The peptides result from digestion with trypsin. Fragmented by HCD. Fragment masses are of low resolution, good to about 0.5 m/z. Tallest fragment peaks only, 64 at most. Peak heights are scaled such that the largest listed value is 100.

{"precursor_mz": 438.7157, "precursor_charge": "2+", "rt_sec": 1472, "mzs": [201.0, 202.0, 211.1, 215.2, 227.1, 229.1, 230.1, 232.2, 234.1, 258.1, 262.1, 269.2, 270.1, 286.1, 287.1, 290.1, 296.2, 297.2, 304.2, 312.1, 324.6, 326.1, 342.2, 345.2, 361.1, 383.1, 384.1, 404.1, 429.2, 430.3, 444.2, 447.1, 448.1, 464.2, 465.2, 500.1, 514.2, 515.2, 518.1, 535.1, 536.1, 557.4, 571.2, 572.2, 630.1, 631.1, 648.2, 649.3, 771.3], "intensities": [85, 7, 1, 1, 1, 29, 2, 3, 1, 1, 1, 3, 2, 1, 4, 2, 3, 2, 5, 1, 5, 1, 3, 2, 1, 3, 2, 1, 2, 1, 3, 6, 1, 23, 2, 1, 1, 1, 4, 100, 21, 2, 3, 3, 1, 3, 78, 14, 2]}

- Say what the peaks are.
  304.2 (y2 +ER); 464.2 (y3 +C[+57.0215]); 535.1 (y4 +A); 648.2 (y5 +I); 324.6 (y5^2); 229.1 (b2 +DL); 342.2 (b3 +I); 287.1 (y2-NH3); 447.1 (y3-NH3); 518.1 (y4-NH3); 201.0 (a2); 448.1 (y3-NH3 isotope); 465.2 (y3 isotope); 536.1 (y4 isotope); 649.3 (y5 isotope)

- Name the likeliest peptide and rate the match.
  DLIAC[+57.0215]ER - 95%

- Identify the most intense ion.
  That's y4 at m/z 535.1, in other words the last 4 residues (ACER), charge 1+.

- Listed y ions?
  y2, y3, y4 and y5.

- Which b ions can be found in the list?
  b2 and b3.

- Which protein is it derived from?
  Uncharacterized protein YhjA (yhjA, O07555), residues 83 to 89.